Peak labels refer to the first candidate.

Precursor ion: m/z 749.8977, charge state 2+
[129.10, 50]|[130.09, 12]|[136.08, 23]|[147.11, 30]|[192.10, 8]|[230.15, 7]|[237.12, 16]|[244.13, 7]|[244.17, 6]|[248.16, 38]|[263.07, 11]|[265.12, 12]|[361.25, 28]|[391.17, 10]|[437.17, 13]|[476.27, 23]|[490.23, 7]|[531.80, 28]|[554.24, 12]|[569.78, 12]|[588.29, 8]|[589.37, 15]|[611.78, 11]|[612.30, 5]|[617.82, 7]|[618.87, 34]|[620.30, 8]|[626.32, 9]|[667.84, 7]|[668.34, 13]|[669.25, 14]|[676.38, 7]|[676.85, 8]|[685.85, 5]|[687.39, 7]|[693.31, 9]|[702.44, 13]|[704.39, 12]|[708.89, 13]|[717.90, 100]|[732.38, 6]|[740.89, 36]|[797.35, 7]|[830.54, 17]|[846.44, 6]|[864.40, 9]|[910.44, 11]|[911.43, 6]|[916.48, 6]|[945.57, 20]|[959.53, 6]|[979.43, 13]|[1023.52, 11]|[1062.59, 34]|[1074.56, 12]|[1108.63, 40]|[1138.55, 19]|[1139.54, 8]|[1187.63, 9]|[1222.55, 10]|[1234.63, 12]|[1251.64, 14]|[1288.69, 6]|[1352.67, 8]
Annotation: 147.11 is y1, 248.16 is y2, 361.25 is y3, 476.27 is y4, 589.37 is y5, 702.44 is y6, 830.54 is y7, 945.57 is y8, 1108.63 is y9, 618.87 is y10 2+, 676.38 is y11 2+, 263.07 is b2, 391.17 is b3, 554.24 is b4, 669.25 is b5, 797.35 is b6, 910.44 is b7, 1023.52 is b8, 1138.55 is b9, 569.78 is b9 2+, 1251.64 is b10, 626.32 is b10 2+, 1352.67 is b11, 676.85 is b11 2+, 129.10 is y1-H2O, 130.09 is y1-NH3, 230.15 is y2-H2O, 490.23 is b4-CH4SO, 846.44 is b7-CH4SO, 1074.56 is b9-CH4SO, 1187.63 is b10-CH4SO, 1288.69 is b11-CH4SO, 667.84 is b11-H2O 2+, 717.90 is parent-CH4SO 2+, 740.89 is parent-H2O 2+, 244.13 is DK internal, 136.08 is immonium Y
What it could be:
  M[Oxidation]DKYDKIIDLTK: confident, 99%
Mods: oxidation on M1
Molecular formula: C66H111N15O22S
Intensity explained: 71%
Bonds covered: 11 of 11
Species: Methanococcus maripaludis
Measured neutral mass: 1497.781 Da
Residues whose order the peaks leave open: none
Probably co-isolated: LYDKDFEHEFR/2 at m/z 749.86, with 588.29 is y4, 864.40 is y6, 979.43 is y7, 1222.55 is y9

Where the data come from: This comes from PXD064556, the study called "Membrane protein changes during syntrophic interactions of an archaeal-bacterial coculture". Species in the dataset: Nitratidesulfovibrio vulgaris str. Hildenborough and Methanococcus maripaludis S2. The sample: treatment: monoculture; material: whole cells; medium: CCMA medium, anaerobic, 37 °C; time: stationary phase. Cleaved with trypsin. How were the spectra acquired? On Orbitrap Exploris 480, using HCD.